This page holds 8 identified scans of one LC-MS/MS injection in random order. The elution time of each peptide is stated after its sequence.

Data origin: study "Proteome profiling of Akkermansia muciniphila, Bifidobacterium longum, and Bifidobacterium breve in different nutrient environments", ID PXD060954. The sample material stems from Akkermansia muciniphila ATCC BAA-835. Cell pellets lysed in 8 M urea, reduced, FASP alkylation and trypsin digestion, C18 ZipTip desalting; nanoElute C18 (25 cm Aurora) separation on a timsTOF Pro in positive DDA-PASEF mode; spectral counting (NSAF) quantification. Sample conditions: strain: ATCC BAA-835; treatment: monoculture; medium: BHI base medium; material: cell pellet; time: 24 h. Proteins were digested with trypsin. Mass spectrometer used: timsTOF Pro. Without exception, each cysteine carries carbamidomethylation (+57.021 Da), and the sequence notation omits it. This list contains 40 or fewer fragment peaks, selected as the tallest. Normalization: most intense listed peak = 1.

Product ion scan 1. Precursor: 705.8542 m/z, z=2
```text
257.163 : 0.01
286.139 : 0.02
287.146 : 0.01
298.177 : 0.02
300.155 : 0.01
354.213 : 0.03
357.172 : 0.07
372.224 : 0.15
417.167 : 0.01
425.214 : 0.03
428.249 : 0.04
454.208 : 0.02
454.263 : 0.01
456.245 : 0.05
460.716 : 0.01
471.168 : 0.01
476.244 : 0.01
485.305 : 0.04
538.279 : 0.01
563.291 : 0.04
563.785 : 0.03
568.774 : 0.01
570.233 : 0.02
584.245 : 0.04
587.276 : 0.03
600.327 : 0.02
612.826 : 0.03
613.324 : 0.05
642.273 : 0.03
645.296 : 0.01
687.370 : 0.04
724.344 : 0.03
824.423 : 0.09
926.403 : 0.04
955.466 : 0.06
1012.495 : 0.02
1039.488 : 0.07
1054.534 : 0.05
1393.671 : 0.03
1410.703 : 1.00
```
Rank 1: GEVAVMHSDIPQK [99%]
Annotated peaks:
```text
257.163 : 0.01 <y2-H2O>
286.139 : 0.02 <b3>
287.146 : 0.01 <?>
298.177 : 0.02 <?>
300.155 : 0.01 <internal EVA>
354.213 : 0.03 <y3-H2O>
357.172 : 0.07 <b4>
372.224 : 0.15 <y3>
417.167 : 0.01 <?>
425.214 : 0.03 <?>
428.249 : 0.04 <a5>
454.208 : 0.02 <?>
454.263 : 0.01 <?>
456.245 : 0.05 <b5>
460.716 : 0.01 <?>
471.168 : 0.01 <internal MHSD>
476.244 : 0.01 <?>
485.305 : 0.04 <y4>
538.279 : 0.01 <?>
563.291 : 0.04 <y10²⁺>
563.785 : 0.03 <?>
568.774 : 0.01 <b11²⁺>
570.233 : 0.02 <?>
584.245 : 0.04 <?>
587.276 : 0.03 <?>
600.327 : 0.02 <?>
612.826 : 0.03 <y11²⁺>
613.324 : 0.05 <?>
642.273 : 0.03 <?>
645.296 : 0.01 <?>
687.370 : 0.04 <y6>
724.344 : 0.03 <b7>
824.423 : 0.09 <y7>
926.403 : 0.04 <b9>
955.466 : 0.06 <y8>
1012.495 : 0.02 <?>
1039.488 : 0.07 <b10>
1054.534 : 0.05 <y9>
1393.671 : 0.03 <?>
1410.703 : 1.00 <precursor>
```
Recorded at 11.2 min

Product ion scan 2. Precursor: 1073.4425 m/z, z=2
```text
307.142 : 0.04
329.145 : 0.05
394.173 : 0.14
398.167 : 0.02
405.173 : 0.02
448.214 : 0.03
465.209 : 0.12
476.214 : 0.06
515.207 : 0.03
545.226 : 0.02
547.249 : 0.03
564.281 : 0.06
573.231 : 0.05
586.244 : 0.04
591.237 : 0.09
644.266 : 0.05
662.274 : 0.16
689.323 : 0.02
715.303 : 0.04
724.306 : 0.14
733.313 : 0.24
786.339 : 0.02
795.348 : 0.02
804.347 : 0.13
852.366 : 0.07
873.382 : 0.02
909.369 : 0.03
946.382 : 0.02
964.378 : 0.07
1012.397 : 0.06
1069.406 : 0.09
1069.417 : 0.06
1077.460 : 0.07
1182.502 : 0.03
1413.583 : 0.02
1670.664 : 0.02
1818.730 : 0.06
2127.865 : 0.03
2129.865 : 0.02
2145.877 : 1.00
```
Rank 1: ADAAFDAAACIGCGACVASCK [99%]
Annotated peaks:
```text
307.142 : 0.04 <y2>
329.145 : 0.05 <b4>
394.173 : 0.14 <y3>
398.167 : 0.02 <?>
405.173 : 0.02 <internal DAAF>
448.214 : 0.03 <a5>
465.209 : 0.12 <y4>
476.214 : 0.06 <b5>
515.207 : 0.03 <?>
545.226 : 0.02 <?>
547.249 : 0.03 <y5-NH3>
564.281 : 0.06 <y5>
573.231 : 0.05 <b6-H2O>
586.244 : 0.04 <?>
591.237 : 0.09 <b6>
644.266 : 0.05 <b7-H2O>
662.274 : 0.16 <b7>
689.323 : 0.02 <?>
715.303 : 0.04 <b8-H2O>
724.306 : 0.14 <y6>
733.313 : 0.24 <b8>
786.339 : 0.02 <b9-H2O>
795.348 : 0.02 <y7>
804.347 : 0.13 <b9>
852.366 : 0.07 <y8>
873.382 : 0.02 <?>
909.369 : 0.03 <y17²⁺>
946.382 : 0.02 <?>
964.378 : 0.07 <b10>
1012.397 : 0.06 <y9>
1069.406 : 0.09 <?>
1069.417 : 0.06 <y10>
1077.460 : 0.07 <b11>
1182.502 : 0.03 <y11>
1413.583 : 0.02 <?>
1670.664 : 0.02 <y16>
1818.730 : 0.06 <?>
2127.865 : 0.03 <?>
2129.865 : 0.02 <?>
2145.877 : 1.00 <precursor>
```
Recorded at 16.4 min

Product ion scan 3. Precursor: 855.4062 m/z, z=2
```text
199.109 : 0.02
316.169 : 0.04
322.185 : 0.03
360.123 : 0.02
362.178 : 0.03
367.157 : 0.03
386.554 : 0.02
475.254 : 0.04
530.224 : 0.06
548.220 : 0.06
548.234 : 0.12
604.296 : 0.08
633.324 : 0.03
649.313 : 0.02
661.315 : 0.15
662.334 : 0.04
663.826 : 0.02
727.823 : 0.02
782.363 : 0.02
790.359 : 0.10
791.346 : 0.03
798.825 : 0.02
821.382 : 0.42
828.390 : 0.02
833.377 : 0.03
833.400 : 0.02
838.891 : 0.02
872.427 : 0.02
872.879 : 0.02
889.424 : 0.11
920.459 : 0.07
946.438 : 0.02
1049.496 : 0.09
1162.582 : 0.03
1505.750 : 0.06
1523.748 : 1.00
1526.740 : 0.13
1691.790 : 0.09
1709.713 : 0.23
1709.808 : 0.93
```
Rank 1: GEPTYLEVGDNNVFR [99%]
Annotated peaks:
```text
199.109 : 0.02 <?>
316.169 : 0.04 <?>
322.185 : 0.03 <y2>
360.123 : 0.02 <?>
362.178 : 0.03 <?>
367.157 : 0.03 <b4-H2O>
386.554 : 0.02 <?>
475.254 : 0.04 <internal PTYL>
530.224 : 0.06 <b5-H2O>
548.220 : 0.06 <?>
548.234 : 0.12 <b5>
604.296 : 0.08 <internal PTYLE>
633.324 : 0.03 <a6>
649.313 : 0.02 <?>
661.315 : 0.15 <b6>
662.334 : 0.04 <?>
663.826 : 0.02 <?>
727.823 : 0.02 <?>
782.363 : 0.02 <?>
790.359 : 0.10 <b7>
791.346 : 0.03 <?>
798.825 : 0.02 <?>
821.382 : 0.42 <y7>
828.390 : 0.02 <?>
833.377 : 0.03 <?>
833.400 : 0.02 <?>
838.891 : 0.02 <?>
872.427 : 0.02 <?>
872.879 : 0.02 <?>
889.424 : 0.11 <b8>
920.459 : 0.07 <y8>
946.438 : 0.02 <b9>
1049.496 : 0.09 <y9>
1162.582 : 0.03 <y10>
1505.750 : 0.06 <y13-H2O>
1523.748 : 1.00 <y13>
1526.740 : 0.13 <?>
1691.790 : 0.09 <?>
1709.713 : 0.23 <?>
1709.808 : 0.93 <precursor>
```
Recorded at 18.7 min

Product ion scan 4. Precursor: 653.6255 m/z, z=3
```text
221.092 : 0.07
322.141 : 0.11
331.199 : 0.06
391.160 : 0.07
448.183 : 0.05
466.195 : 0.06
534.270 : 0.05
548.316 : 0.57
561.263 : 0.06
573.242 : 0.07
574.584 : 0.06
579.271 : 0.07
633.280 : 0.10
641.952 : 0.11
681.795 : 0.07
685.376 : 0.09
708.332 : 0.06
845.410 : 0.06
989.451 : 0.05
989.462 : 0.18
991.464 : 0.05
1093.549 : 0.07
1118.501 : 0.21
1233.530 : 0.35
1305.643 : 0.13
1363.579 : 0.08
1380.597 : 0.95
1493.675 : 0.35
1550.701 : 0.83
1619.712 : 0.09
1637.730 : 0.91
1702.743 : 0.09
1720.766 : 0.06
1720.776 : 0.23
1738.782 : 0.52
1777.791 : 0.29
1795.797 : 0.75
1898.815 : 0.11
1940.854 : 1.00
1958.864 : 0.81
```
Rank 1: YGTSGLFDEGSCHPYLR [99%]
Annotated peaks:
```text
221.092 : 0.07 <b2>
322.141 : 0.11 <b3>
331.199 : 0.06 <?>
391.160 : 0.07 <b4-H2O>
448.183 : 0.05 <b5-H2O>
466.195 : 0.06 <b5>
534.270 : 0.05 <?>
548.316 : 0.57 <y4>
561.263 : 0.06 <b6-H2O>
573.242 : 0.07 <?>
574.584 : 0.06 <?>
579.271 : 0.07 <b6>
633.280 : 0.10 <?>
641.952 : 0.11 <?>
681.795 : 0.07 <y11-H2O²⁺>
685.376 : 0.09 <y5>
708.332 : 0.06 <b7-H2O>
845.410 : 0.06 <y6>
989.451 : 0.05 <?>
989.462 : 0.18 <y8>
991.464 : 0.05 <?>
1093.549 : 0.07 <?>
1118.501 : 0.21 <y9>
1233.530 : 0.35 <y10>
1305.643 : 0.13 <?>
1363.579 : 0.08 <y11-NH3>
1380.597 : 0.95 <y11>
1493.675 : 0.35 <y12>
1550.701 : 0.83 <y13>
1619.712 : 0.09 <y14-H2O>
1637.730 : 0.91 <y14>
1702.743 : 0.09 <?>
1720.766 : 0.06 <?>
1720.776 : 0.23 <y15-H2O>
1738.782 : 0.52 <y15>
1777.791 : 0.29 <y16-H2O>
1795.797 : 0.75 <y16>
1898.815 : 0.11 <?>
1940.854 : 1.00 <?>
1958.864 : 0.81 <precursor>
```
Recorded at 16.4 min

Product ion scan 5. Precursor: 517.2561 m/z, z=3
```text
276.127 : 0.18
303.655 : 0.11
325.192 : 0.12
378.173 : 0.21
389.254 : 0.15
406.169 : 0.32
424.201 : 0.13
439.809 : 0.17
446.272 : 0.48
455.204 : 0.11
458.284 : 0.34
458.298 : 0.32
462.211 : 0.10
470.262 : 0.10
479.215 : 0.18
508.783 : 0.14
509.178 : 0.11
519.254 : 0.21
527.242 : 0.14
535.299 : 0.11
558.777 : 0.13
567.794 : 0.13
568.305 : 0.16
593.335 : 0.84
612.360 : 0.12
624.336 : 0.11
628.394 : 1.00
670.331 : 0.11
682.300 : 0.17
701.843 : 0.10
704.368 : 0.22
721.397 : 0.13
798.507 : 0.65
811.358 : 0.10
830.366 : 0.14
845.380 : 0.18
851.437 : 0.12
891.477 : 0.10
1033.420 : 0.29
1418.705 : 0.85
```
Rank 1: MGDLHGAFQFGTLR [99%]
Annotated peaks:
```text
276.127 : 0.18 <?>
303.655 : 0.11 <?>
325.192 : 0.12 <?>
378.173 : 0.21 <?>
389.254 : 0.15 <y3>
406.169 : 0.32 <?>
424.201 : 0.13 <?>
439.809 : 0.17 <?>
446.272 : 0.48 <y4>
455.204 : 0.11 <?>
458.284 : 0.34 <?>
458.298 : 0.32 <?>
462.211 : 0.10 <?>
470.262 : 0.10 <y8²⁺>
479.215 : 0.18 <b9²⁺>
508.783 : 0.14 <?>
509.178 : 0.11 <?>
519.254 : 0.21 <?>
527.242 : 0.14 <?>
535.299 : 0.11 <?>
558.777 : 0.13 <y10-NH3²⁺>
567.794 : 0.13 <?>
568.305 : 0.16 <?>
593.335 : 0.84 <y5>
612.360 : 0.12 <?>
624.336 : 0.11 <?>
628.394 : 1.00 <?>
670.331 : 0.11 <?>
682.300 : 0.17 <b7>
701.843 : 0.10 <?>
704.368 : 0.22 <y6-NH3>
721.397 : 0.13 <y6>
798.507 : 0.65 <?>
811.358 : 0.10 <b8-H2O>
830.366 : 0.14 <?>
845.380 : 0.18 <?>
851.437 : 0.12 <y7-NH3>
891.477 : 0.10 <?>
1033.420 : 0.29 <?>
1418.705 : 0.85 <y13>
```
Recorded at 18.8 min

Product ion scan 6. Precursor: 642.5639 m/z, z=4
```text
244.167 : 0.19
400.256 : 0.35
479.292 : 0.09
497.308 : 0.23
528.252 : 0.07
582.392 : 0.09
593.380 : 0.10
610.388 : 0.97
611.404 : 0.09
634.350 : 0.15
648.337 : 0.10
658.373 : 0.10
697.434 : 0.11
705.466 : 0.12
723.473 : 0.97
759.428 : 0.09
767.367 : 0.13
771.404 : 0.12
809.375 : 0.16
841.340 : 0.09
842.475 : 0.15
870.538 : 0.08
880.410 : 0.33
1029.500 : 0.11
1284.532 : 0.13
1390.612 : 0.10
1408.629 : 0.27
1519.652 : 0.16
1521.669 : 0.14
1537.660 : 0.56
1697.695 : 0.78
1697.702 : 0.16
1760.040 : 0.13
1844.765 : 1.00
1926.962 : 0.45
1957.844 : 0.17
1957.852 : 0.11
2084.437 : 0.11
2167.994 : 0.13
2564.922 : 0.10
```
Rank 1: KASIPLLFCECNESFHAYGVPK [99%]
Annotated peaks:
```text
244.167 : 0.19 <y2>
400.256 : 0.35 <b4>
479.292 : 0.09 <b5-H2O>
497.308 : 0.23 <b5>
528.252 : 0.07 <?>
582.392 : 0.09 <a6>
593.380 : 0.10 <?>
610.388 : 0.97 <b6>
611.404 : 0.09 <?>
634.350 : 0.15 <y6>
648.337 : 0.10 <?>
658.373 : 0.10 <?>
697.434 : 0.11 <?>
705.466 : 0.12 <b7-H2O>
723.473 : 0.97 <b7>
759.428 : 0.09 <?>
767.367 : 0.13 <?>
771.404 : 0.12 <y7>
809.375 : 0.16 <?>
841.340 : 0.09 <?>
842.475 : 0.15 <?>
870.538 : 0.08 <b8>
880.410 : 0.33 <?>
1029.500 : 0.11 <?>
1284.532 : 0.13 <?>
1390.612 : 0.10 <y12-H2O>
1408.629 : 0.27 <y12>
1519.652 : 0.16 <y13-H2O>
1521.669 : 0.14 <?>
1537.660 : 0.56 <y13>
1697.695 : 0.78 <?>
1697.702 : 0.16 <y14>
1760.040 : 0.13 <?>
1844.765 : 1.00 <y15>
1926.962 : 0.45 <?>
1957.844 : 0.17 <?>
1957.852 : 0.11 <y16>
2084.437 : 0.11 <?>
2167.994 : 0.13 <b18>
2564.922 : 0.10 <?>
```
Recorded at 20.0 min

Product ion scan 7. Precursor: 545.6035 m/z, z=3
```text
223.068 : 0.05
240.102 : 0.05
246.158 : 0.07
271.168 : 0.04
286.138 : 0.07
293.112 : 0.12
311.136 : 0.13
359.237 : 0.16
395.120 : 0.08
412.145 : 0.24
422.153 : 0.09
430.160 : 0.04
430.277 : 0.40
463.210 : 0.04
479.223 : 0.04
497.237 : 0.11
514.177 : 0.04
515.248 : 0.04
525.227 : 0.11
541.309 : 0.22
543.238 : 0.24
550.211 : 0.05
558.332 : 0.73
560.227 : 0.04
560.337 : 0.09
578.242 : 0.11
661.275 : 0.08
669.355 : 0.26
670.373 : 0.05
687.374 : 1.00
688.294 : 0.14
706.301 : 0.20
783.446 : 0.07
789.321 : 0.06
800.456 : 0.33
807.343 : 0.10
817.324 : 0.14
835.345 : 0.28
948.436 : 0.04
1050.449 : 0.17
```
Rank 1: EQDGLYEIEQALAR [99%]
Annotated peaks:
```text
223.068 : 0.05 <?>
240.102 : 0.05 <b2-H2O>
246.158 : 0.07 <y2>
271.168 : 0.04 <?>
286.138 : 0.07 <internal DGL>
293.112 : 0.12 <internal YE>
311.136 : 0.13 <?>
359.237 : 0.16 <y3>
395.120 : 0.08 <?>
412.145 : 0.24 <b4-H2O>
422.153 : 0.09 <?>
430.160 : 0.04 <b4>
430.277 : 0.40 <y4>
463.210 : 0.04 <?>
479.223 : 0.04 <?>
497.237 : 0.11 <?>
514.177 : 0.04 <?>
515.248 : 0.04 <?>
525.227 : 0.11 <b5-H2O>
541.309 : 0.22 <y5-NH3>
543.238 : 0.24 <b5>
550.211 : 0.05 <?>
558.332 : 0.73 <y5>
560.227 : 0.04 <?>
560.337 : 0.09 <?>
578.242 : 0.11 <?>
661.275 : 0.08 <?>
669.355 : 0.26 <y6-H2O>
670.373 : 0.05 <?>
687.374 : 1.00 <y6>
688.294 : 0.14 <b6-H2O>
706.301 : 0.20 <b6>
783.446 : 0.07 <y7-NH3>
789.321 : 0.06 <?>
800.456 : 0.33 <y7>
807.343 : 0.10 <a7>
817.324 : 0.14 <b7-H2O>
835.345 : 0.28 <b7>
948.436 : 0.04 <b8>
1050.449 : 0.17 <?>
```
Recorded at 22.4 min

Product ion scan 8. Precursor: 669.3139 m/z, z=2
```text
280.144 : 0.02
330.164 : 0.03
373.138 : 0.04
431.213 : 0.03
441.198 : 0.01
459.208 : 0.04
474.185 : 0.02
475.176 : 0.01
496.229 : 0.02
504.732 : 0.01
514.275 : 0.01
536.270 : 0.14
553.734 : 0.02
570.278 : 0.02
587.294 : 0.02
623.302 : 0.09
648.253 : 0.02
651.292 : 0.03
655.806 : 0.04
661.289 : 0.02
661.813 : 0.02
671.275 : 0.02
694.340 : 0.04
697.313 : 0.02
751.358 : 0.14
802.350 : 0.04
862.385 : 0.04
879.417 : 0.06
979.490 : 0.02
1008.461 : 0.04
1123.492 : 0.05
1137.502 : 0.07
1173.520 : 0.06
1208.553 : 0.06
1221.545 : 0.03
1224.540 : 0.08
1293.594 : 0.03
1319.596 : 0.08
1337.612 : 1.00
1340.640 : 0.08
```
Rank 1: LTDEQGASPYEK [99%]
Annotated peaks:
```text
280.144 : 0.02 <?>
330.164 : 0.03 <b3>
373.138 : 0.04 <internal DEQ>
431.213 : 0.03 <y8-H2O²⁺>
441.198 : 0.01 <b4-H2O>
459.208 : 0.04 <b4>
474.185 : 0.02 <internal TDEQ>
475.176 : 0.01 <?>
496.229 : 0.02 <?>
504.732 : 0.01 <y9²⁺>
514.275 : 0.01 <?>
536.270 : 0.14 <y4>
553.734 : 0.02 <y10-NH3²⁺>
570.278 : 0.02 <?>
587.294 : 0.02 <?>
623.302 : 0.09 <y5>
648.253 : 0.02 <?>
651.292 : 0.03 <?>
655.806 : 0.04 <?>
661.289 : 0.02 <?>
661.813 : 0.02 <?>
671.275 : 0.02 <?>
694.340 : 0.04 <y6>
697.313 : 0.02 <b7-H2O>
751.358 : 0.14 <y7>
802.350 : 0.04 <b8>
862.385 : 0.04 <y8-NH3>
879.417 : 0.06 <y8>
979.490 : 0.02 <?>
1008.461 : 0.04 <y9>
1123.492 : 0.05 <y10>
1137.502 : 0.07 <?>
1173.520 : 0.06 <?>
1208.553 : 0.06 <?>
1221.545 : 0.03 <?>
1224.540 : 0.08 <y11>
1293.594 : 0.03 <?>
1319.596 : 0.08 <?>
1337.612 : 1.00 <precursor>
1340.640 : 0.08 <?>
```
Recorded at 8.7 min